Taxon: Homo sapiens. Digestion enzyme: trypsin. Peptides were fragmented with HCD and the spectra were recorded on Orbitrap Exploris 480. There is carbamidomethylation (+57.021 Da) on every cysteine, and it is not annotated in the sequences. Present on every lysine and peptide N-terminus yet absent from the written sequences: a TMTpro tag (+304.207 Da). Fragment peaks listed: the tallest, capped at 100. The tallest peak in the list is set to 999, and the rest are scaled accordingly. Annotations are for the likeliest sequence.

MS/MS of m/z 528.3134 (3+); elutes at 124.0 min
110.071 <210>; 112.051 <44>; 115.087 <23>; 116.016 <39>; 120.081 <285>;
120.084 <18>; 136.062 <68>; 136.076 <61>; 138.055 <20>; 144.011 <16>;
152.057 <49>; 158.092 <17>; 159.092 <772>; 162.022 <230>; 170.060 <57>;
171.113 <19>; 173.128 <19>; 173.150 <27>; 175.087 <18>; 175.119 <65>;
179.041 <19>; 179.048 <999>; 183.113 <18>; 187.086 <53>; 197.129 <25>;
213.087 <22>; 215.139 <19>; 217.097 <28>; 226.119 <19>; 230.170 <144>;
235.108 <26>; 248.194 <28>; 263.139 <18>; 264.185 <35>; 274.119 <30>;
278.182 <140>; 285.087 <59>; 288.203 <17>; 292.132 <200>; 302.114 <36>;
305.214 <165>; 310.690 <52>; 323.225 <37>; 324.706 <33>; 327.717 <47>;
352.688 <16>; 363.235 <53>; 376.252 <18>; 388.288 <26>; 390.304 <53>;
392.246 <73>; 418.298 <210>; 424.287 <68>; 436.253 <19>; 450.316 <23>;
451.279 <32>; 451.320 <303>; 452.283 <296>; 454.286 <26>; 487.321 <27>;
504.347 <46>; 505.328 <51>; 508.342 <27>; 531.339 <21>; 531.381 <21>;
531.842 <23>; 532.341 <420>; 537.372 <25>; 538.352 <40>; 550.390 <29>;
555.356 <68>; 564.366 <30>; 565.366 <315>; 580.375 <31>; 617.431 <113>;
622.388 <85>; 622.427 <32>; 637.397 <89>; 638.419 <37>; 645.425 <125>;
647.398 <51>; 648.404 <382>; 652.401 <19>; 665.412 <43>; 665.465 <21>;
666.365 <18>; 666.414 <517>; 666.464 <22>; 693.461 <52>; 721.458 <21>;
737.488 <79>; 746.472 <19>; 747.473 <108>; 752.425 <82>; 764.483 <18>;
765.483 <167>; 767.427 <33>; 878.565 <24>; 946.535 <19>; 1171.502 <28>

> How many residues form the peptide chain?
The peptide has 7 residues.

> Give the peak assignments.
{"y1": 451.320, "y2": 637.397, "y3": 752.425, "b1": 418.298, "b2": 532.341, "b3": 645.425, "b5": 946.535, "y2-NH3^2": 310.690, "a1": 390.304, "a2": 504.347, "a3": 617.431, "immonium W": 159.092, "whole tag": 305.214}

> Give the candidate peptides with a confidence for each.
LNIWDWK
Reliability: firm, 98%

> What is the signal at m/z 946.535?
The peak at m/z 946.535 comes from b5, that is, the first 5 residues (LNIWD), charge 1+.

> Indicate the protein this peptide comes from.
Pre-mRNA-processing factor 17 (CDC40, O60508), residues 532 to 538.